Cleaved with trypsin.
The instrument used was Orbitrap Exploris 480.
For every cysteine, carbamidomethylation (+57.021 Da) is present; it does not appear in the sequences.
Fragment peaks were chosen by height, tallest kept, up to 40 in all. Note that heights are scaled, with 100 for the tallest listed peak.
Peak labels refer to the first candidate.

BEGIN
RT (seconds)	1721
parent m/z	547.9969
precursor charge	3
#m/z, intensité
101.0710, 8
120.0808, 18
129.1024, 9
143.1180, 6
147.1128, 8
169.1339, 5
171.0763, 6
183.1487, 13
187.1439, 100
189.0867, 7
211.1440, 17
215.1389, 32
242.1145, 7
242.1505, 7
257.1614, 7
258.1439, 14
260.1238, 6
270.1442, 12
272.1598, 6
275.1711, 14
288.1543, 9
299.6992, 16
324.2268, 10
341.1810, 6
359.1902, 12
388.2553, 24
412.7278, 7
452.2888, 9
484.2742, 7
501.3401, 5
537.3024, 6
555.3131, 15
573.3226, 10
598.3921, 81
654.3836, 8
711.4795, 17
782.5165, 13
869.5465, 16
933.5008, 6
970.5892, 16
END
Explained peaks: 101.0710 = immonium Q; 129.1024 = y1-H2O; 147.1128 = y1; 171.0763 = int. TS-H2O; 183.1487 = int. LP-CO; 187.1439 = a2; 189.0867 = int. TS; 211.1440 = int. LP; 215.1389 = b2; 242.1145 = int. TSA-H2O; 242.1505 = int. IQ; 257.1614 = y2-H2O; 258.1439 = y2-NH3; 260.1238 = int. TSA; 270.1442 = int. TSV-H2O; 272.1598 = int. AVT; 275.1711 = y2; 288.1543 = int. TSV; 299.6992 = y5++; 324.2268 = int. LPI; 359.1902 = int. TSVA; 388.2553 = y3; 452.2888 = int. PIIQ; 484.2742 = b5-H2O; 501.3401 = y4; 555.3131 = b6-H2O; 573.3226 = b6; 598.3921 = y5; 654.3836 = b7-H2O; 711.4795 = y6; 782.5165 = y7; 869.5465 = y8; 970.5892 = y9
Candidates:
  TITSVAVTSALPIIQK - 99%
Modifications: none
Elemental formula: C74H132N18O23
Theoretical neutral mass: 1640.9713 Da
Bonds covered: 11 of 15
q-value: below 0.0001
Measured neutral mass: 1640.969 Da
Residues the ladder does not order: T1-I2, T3-A6